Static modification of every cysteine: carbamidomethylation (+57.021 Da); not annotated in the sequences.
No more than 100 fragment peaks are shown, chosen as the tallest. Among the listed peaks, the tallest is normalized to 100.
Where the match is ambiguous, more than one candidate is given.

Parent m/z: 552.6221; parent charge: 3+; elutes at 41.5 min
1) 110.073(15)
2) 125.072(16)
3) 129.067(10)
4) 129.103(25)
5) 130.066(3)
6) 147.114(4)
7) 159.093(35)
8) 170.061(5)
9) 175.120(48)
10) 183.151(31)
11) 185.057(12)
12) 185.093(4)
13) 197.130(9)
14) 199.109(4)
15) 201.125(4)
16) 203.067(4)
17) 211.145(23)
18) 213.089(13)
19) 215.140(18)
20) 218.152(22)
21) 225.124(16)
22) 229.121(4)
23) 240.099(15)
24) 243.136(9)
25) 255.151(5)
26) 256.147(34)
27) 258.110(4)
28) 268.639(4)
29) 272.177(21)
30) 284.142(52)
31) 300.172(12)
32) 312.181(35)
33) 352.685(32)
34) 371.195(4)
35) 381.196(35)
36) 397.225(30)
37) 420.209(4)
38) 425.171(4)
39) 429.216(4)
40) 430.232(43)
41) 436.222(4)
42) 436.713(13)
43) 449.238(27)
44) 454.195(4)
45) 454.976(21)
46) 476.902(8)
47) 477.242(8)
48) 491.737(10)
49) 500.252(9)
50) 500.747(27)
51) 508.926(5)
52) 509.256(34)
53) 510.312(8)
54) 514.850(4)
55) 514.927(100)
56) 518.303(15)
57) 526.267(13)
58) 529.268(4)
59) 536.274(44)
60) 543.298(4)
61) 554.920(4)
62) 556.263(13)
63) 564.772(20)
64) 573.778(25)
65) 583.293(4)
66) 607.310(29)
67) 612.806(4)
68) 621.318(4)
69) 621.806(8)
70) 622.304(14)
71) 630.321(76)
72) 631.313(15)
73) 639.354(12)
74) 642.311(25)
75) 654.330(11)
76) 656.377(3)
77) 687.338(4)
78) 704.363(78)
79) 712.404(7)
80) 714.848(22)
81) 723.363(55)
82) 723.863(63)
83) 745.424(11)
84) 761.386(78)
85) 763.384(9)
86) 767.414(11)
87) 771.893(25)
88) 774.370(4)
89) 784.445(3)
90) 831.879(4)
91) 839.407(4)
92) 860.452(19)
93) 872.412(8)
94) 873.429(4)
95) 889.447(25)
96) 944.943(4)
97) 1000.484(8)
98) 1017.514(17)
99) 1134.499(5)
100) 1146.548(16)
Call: LPWLEQQGPASHHR (confidence 0.99)
Mods: none
Formula: C74H110N24O20
Error: +7.0 ppm
Taxon: Homo sapiens
Order not fixed by the main ion series: none
Explained peaks: H immonium = 110.07 | W immonium = 159.09 | y1 = 175.12 | a2 = 183.15 | b2 = 211.15 | int(LE-CO) = 215.14 | y3^2 = 225.12 | int(EQ-H2O) = 240.10 | int(LE) = 243.14 | int(PW-CO) = 256.15 | int(EQ) = 258.11 | y4^2 = 268.64 | int(WL-CO) = 272.18 | int(PW) = 284.14 | int(WL) = 300.17 | y2 = 312.18 | y6^2 = 352.69 | int(LEQ) = 371.20 | y7^2 = 381.20 | b3 = 397.23 | int(WLE) = 429.22 | y8-H2O^2 = 436.22 | y8-NH3^2 = 436.71 | y3 = 449.24 | y9-H2O^2 = 500.25 | y9-NH3^2 = 500.75 | y9^2 = 509.26 | b4 = 510.31 | y13^3 = 514.93 | int(PWLE) = 526.27 | y4 = 536.27 | y10-H2O^2 = 564.77 | y10^2 = 573.78 | y5 = 607.31 | y11-H2O^2 = 621.32 | y11-NH3^2 = 621.81 | y11^2 = 630.32 | b5 = 639.35 | int(PWLEQ) = 654.33 | y6-NH3 = 687.34 | y6 = 704.36 | y12-NH3^2 = 714.85 | y12^2 = 723.36 | y12^2 iso1 = 723.86 | y7 = 761.39 | b6 = 767.41 | y13^2 = 771.89 | y8-NH3 = 872.41 | y8 = 889.45 | y9-NH3 = 1000.48 | y9 = 1017.51 | y10 = 1146.55

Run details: The specimen is from Homo sapiens. Fragmentation mode: HCD.